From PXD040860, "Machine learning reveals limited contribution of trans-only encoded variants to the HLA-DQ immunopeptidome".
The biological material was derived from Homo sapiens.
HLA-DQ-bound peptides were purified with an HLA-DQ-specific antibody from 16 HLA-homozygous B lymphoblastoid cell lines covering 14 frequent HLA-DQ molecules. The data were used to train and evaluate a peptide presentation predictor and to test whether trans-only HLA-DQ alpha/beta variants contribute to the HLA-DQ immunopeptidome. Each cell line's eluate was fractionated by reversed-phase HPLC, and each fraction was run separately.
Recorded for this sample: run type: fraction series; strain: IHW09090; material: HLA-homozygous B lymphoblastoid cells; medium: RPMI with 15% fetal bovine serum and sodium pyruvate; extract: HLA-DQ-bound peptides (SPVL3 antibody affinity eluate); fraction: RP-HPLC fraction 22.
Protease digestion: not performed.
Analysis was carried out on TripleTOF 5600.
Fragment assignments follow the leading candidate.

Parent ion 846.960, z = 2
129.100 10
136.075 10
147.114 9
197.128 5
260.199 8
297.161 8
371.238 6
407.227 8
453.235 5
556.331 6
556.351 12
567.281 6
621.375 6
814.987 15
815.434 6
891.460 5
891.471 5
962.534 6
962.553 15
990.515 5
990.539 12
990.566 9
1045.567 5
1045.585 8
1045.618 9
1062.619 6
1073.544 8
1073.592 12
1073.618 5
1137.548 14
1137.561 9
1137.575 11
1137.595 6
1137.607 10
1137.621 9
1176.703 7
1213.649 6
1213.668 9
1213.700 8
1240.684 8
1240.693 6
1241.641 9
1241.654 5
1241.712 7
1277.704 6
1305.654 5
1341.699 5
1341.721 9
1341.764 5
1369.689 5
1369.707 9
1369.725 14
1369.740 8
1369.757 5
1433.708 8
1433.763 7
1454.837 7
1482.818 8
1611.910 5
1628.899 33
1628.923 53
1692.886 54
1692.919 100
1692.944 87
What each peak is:
* 147.114 = y1
* 197.128 = a2
* 260.199 = y2
* 453.235 = b4
* 556.351 = y5
* 567.281 = b5
* 891.471 = b8
* 990.539 = b9
* 1137.575 = b10
* 1240.684 = y11
* 1305.654 = b12
* 1369.725 = b13-64
* 1433.708 = b13
* 1482.818 = b14-64
* 1692.919 = precursor
Candidates:
1. (pyro)-QLLDNPARVM(ox)PAQLK (0.90)
Modifications: cyclisation to pyroglutamate on the N-terminus and oxidation on M10 | Molecular formula: C74H125N21O22S | Intensity explained: 27% | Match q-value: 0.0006 | Protein match: 26S proteasome non-ATPase regulatory subunit 1 (PSMD1, Q99460) | Residues whose order the peaks leave open: Q1-D4, P6-R8, P11-A12